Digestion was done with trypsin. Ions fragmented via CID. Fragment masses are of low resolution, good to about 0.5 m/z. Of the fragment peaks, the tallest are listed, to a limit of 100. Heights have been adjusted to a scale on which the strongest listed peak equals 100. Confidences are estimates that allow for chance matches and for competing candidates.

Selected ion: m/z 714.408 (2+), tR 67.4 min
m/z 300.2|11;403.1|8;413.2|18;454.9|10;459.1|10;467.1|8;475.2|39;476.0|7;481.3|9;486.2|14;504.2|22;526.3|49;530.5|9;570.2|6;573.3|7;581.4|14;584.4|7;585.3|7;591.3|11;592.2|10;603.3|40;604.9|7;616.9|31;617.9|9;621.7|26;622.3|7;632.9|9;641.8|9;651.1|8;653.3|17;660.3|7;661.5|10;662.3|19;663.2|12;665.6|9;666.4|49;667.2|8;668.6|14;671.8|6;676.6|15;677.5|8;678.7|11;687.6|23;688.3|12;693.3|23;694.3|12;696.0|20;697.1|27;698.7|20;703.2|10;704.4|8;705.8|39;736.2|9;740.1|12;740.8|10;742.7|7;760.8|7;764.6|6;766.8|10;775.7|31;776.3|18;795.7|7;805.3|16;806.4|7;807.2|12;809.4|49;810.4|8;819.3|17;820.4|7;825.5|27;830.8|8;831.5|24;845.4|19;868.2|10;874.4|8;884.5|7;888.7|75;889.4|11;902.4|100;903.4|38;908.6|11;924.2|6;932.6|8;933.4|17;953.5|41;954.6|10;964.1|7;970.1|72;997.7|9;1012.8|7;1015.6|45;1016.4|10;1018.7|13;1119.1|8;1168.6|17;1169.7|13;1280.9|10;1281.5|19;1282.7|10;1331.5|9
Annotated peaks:
300.2 → b3
413.2 → b4
475.2 → y4
476.0 → y4 isotope
526.3 → b5
585.3 → y5-H2O
603.3 → y5
705.8 → prec-H2O++
825.5 → b8
845.4 → y7
884.5 → y8-H2O
902.4 → y8
903.4 → y8 isotope
953.5 → b9
954.6 → b9 isotope
1015.6 → y9
1016.4 → y9 isotope
1168.6 → b11
1169.7 → b11 isotope
Peptide candidates:
  ADLILGEIQSQIK | confident
Elemental formula: C63H110N16O21; Monoisotopic mass: 1426.8031 Da; Observed mass: 1426.801 Da; Residues the ladder does not order: A1-L3, E7-I8, S10-Q11, I12-K13